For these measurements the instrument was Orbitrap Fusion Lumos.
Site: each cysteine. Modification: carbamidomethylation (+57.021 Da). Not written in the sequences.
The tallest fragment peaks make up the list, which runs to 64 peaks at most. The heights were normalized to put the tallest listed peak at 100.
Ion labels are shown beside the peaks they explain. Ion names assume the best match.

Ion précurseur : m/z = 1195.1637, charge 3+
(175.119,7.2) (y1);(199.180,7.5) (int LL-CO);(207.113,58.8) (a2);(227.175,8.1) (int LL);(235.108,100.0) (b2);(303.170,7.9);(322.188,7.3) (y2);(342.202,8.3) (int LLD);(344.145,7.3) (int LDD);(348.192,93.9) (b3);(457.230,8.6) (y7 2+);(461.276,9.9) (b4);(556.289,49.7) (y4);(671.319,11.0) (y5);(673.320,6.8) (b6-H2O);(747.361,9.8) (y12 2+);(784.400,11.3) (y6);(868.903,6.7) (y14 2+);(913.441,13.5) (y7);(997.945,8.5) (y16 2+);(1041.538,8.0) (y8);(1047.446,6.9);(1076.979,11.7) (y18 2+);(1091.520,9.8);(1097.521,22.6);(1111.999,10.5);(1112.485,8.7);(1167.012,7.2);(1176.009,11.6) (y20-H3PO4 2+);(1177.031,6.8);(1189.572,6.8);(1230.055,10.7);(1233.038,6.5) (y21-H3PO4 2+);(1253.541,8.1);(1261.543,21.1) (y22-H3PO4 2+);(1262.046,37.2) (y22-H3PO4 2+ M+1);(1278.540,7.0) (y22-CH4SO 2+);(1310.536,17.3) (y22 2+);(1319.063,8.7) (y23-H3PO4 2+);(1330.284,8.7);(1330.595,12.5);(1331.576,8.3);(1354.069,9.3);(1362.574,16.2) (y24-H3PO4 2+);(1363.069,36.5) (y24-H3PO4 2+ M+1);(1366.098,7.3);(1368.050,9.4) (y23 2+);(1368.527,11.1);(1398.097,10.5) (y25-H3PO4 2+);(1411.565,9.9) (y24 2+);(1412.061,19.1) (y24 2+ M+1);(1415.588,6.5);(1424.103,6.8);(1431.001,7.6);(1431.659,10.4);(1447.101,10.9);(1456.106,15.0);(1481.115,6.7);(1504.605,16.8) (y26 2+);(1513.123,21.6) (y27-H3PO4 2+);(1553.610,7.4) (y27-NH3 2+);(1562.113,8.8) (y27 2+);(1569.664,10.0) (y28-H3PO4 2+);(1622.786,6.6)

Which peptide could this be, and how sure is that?
1. SFLLDDASDGNES(+79.97)GTEEDQSAFM(+15.99)KELDSFFR, 0.90
2. SFLLDDASDGNESGT(+79.97)EEDQSAFM(+15.99)KELDSFFR, 0.05

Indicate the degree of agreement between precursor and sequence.
The m/z should be 1195.1625 in theory, so the error is +1.0 ppm.

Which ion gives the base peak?
Peak at m/z 235.108, assigned b2: the first 2 residues (SF), charge 1+.